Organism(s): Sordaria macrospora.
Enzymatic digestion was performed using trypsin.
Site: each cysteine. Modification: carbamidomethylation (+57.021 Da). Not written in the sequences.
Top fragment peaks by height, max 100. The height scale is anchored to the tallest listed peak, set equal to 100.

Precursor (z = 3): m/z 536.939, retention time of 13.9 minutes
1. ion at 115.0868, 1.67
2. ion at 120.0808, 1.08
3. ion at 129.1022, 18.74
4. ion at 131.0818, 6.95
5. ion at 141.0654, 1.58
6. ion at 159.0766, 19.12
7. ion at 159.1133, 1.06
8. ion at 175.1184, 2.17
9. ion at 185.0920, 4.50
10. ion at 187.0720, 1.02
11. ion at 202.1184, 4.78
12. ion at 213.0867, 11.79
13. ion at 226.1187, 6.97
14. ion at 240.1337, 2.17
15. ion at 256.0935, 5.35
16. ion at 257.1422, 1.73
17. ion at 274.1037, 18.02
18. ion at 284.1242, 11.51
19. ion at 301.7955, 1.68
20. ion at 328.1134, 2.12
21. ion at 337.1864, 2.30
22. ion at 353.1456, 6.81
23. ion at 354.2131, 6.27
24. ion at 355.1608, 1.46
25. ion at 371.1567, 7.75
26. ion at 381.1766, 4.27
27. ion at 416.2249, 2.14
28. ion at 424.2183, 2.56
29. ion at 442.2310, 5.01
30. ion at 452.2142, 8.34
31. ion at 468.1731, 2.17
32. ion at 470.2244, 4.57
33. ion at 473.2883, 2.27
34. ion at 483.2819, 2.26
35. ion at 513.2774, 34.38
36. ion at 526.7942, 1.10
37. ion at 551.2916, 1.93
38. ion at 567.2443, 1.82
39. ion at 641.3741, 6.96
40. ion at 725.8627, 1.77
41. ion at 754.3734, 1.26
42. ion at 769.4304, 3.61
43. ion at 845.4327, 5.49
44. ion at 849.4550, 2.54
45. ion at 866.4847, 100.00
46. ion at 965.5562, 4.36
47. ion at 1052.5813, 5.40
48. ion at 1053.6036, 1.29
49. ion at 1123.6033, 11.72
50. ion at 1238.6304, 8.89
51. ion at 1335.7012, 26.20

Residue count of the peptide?
16 residues.

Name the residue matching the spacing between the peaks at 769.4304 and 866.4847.
The interval measures 97.0543 and matches proline (P), residue mass 97.0528.

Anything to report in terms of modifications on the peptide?
No, there is none to report.

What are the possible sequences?
TGDPDASVPQKPSGPR
Match probability: 99%
Alternatives: n/a

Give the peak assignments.
131.0818: a2; 141.0654: b2-H2O; 159.0766: b2; 175.1184: y1; 185.0920: internal-PS; 187.0720: internal-DA; 213.0867: internal-DP; 226.1187: internal-PQ; 256.0935: b3-H2O; 257.1422: y5^2+; 274.1037: b3; 284.1242: internal-PDA; 328.1134: internal-DPD; 353.1456: b4-H2O; 354.2131: internal-PQK; 371.1567: b4; 416.2249: y4; 468.1731: b5-H2O; 470.2244: internal-PDASV; 483.2819: y9^2+; 513.2774: y5; 526.7942: y10^2+; 641.3741: y6; 725.8627: y14^2+; 754.3734: y15^2+; 769.4304: y7; 849.4550: y8-NH3; 866.4847: y8; 965.5562: y9; 1052.5813: y10; 1238.6304: y12; 1335.7012: y13